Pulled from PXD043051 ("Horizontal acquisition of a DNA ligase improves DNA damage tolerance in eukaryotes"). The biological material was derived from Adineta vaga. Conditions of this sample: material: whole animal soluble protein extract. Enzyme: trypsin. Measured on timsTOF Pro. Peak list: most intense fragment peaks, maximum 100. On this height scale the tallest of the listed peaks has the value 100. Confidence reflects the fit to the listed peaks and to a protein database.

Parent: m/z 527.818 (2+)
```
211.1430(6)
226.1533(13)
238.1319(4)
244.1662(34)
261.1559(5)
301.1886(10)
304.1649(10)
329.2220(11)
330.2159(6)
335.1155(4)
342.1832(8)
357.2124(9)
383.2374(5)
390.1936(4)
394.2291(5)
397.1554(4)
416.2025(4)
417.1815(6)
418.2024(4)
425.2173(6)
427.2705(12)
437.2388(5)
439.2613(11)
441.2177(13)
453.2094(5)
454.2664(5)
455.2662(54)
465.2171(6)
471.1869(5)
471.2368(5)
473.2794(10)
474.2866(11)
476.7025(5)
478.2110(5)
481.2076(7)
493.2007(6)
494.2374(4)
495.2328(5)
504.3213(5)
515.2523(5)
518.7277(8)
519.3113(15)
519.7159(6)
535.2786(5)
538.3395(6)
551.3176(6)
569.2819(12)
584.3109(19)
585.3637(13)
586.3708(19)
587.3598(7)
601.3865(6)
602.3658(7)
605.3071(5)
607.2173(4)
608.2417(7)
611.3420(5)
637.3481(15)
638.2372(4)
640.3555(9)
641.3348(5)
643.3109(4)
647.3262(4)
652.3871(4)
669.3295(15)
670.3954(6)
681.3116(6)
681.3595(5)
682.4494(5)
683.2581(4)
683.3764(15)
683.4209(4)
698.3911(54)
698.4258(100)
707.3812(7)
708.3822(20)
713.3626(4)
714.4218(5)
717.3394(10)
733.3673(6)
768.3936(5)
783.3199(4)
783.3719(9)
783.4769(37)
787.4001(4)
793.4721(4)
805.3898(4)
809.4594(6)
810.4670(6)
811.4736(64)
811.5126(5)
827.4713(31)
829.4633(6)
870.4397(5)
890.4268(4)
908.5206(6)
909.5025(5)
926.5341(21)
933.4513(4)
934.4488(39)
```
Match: KVEPPFIPK
Confidence in the match: 99%
Modified residues: none
Theoretical neutral mass: 1053.6223 Da
Order not shown by the fragments: none
Peak assignments:
698.4258  y(6)
811.4736  b(7)
698.3911  b(6)
455.2662  y(8)-NH3^2
783.4769  a(7)
244.1662  y(2)
827.4713  y(7)
926.5341  y(8)
519.3113  prec-NH3^2
226.1533  y(2)-H2O
329.2220  a(3)
301.1886  y(5)^2
357.2124  b(3)
342.1832  int PPF
908.5206  b(8)
211.1430  b(2)-NH3
551.3176  b(5)
670.3954  a(6)
809.4594  y(7)-H2O
454.2664  b(4)
504.3213  y(4)
909.5025  y(8)-NH3
681.3595  b(6)-NH3
437.2388  b(4)-NH3
793.4721  b(7)-H2O